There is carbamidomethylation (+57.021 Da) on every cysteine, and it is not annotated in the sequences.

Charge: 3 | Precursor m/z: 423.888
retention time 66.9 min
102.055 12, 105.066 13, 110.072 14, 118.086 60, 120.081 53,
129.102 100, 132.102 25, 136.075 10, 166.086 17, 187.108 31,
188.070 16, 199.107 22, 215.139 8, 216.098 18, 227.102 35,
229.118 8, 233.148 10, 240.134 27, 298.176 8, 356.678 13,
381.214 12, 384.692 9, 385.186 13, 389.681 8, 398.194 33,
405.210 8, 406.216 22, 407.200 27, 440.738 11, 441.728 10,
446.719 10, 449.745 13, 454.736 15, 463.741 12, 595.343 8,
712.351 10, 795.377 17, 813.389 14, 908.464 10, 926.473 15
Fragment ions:
  102.055 Imm-E
  110.072 Imm-H
  118.086 y1
  199.107 b2-17
  229.118 y2-18
  356.678 b6^2+
  398.194 b7-18^2+
  407.200 b7^2+
  454.736 b8-18^2+
  463.741 b8^2+
  712.351 b6
  795.377 b7-18
  813.389 b7
  908.464 b8-18
  926.473 b8
Suggested sequence: KSLMDHTIPEV
Estimated probability: 0.90
Calculated mass: 1268.6435 Da | Intensity explained: 36% | Cleavages seen: 4 of 10 | From protein: Syntenin-1 (SDCBP, O00560) | Protein positions: 288-298 | Organism: Homo sapiens | Cleavage: one end was not made by the enzyme

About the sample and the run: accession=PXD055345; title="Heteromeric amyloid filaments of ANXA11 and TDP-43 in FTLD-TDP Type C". The sample was obtained from Homo sapiens. Sample details: material: prefrontal cortex, sarkosyl-insoluble filament extract; clinical group: FTLD-TDP type C; extract: sarkosyl-insoluble, chymotrypsin digest; fraction: 2. The digesting enzyme was chymotrypsin. The instrument in this experiment was Q Exactive Plus; ions were fragmented by HCD.